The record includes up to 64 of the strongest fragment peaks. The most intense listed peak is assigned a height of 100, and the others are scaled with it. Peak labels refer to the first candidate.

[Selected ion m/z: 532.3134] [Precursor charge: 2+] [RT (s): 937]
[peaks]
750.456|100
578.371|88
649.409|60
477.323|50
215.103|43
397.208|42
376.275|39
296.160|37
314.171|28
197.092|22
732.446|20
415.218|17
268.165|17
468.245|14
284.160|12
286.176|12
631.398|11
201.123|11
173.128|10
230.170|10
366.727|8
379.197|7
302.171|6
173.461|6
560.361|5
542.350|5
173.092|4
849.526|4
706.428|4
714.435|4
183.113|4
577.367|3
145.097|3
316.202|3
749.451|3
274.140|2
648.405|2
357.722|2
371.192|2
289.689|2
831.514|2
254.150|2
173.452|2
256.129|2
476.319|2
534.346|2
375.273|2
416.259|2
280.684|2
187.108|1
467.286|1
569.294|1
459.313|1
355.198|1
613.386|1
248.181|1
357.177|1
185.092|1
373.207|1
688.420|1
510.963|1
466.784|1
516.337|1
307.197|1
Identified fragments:
- y1+, 376.275
- y2+, 477.323
- y3+, 578.371
- y4+, 649.409
- y5+, 750.456
- y6+, 849.526
- b2+, 215.103
- b3+, 314.171
- b4+, 415.218
- y2-H2O+, 459.313
- y3-H2O+, 560.361
- y4-H2O+, 631.398
- y4-H2O++, 316.202
- y5-H2O+, 732.446
- y5-H2O++, 366.727
- y6-H2O+, 831.514
- y6-H2O++, 416.259
- y7-H2O++, 466.784
- b2-H2O+, 197.092
- b3-H2O+, 296.160
- b4-H2O+, 397.208
- b5-H2O+, 468.245
- b6-H2O+, 569.294
- a2+, 187.108
- a3+, 286.176
- internal-TA-CO, 145.097
- internal-TA, 173.092
- internal-TV-CO, 173.128
- internal-TV-H2O, 183.113
- internal-TV, 201.123
- internal-TAT-H2O, 256.129
- internal-TAT, 274.140
- internal-TVT-H2O, 284.160
- internal-TVT, 302.171
- internal-TVTA, 373.207
- cleaved tag, 230.170
Assignment: [Acetyl]-ATVTATTK[TMT6plex]
Confidence in the match: 0.99
Alternative assignments: none
Chemical formula: C43[13C]4H83N10[15N]O16
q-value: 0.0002
Protein: RuvB-like 2 (RUVBL2, Q9Y230)
Location: 2-9
Species: Homo sapiens
Order not shown by the fragments: A1-T2

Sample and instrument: Sample species: Homo sapiens. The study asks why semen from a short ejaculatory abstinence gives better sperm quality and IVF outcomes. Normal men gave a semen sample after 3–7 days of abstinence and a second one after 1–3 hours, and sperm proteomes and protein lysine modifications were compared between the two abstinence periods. Conditions of this sample: material: sperm from semen; clinical group: normal. Digested with trypsin. Peptides were fragmented with HCD and the spectra were recorded on Orbitrap Fusion.